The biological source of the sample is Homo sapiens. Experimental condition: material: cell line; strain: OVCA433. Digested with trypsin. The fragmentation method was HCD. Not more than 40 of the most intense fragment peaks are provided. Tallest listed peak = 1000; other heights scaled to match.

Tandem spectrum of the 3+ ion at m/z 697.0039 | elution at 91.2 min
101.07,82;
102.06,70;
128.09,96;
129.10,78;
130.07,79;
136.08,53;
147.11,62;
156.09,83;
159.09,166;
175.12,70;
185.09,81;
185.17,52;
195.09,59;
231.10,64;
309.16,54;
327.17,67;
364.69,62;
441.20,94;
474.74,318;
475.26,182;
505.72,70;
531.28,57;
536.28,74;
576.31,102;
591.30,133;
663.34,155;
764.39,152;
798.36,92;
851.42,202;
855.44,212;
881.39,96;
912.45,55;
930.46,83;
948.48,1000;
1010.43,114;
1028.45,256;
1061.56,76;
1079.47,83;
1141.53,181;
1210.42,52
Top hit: GHTTWSQTELPSTSTGAATR
Assignment confidence: near certain
Lower-ranked matches: none close
PTMs: none
Monoisotopic mass: 2087.9872 Da
Intensity explained: 71%
Backbone bonds with an ion: 9 of 19
From protein: Mucin-4 (MUC4, Q99102)
Residues: 496-515
Species: Homo sapiens
Measured neutral mass: 2087.990 Da
Order taken from the database: G1-H2, T3-Q7, T8-E9, T15-T19
Peak annotations: y1 = 175.12, y6 = 576.31, y7 = 663.34, y8 = 764.39, y9 = 851.42, y10 = 948.48, y10²⁺ = 474.74, y11 = 1061.56, y11²⁺ = 531.28, b2 = 195.09, b7 = 798.36, b9 = 1028.45, b10 = 1141.53, y10-H2O = 930.46, b8-H2O = 881.39, b8-H2O²⁺ = 441.20, b9-H2O = 1010.43, b9-H2O²⁺ = 505.72, internal PS = 185.09, internal TE = 231.10, immonium Q = 101.07, immonium E = 102.06, immonium W = 159.09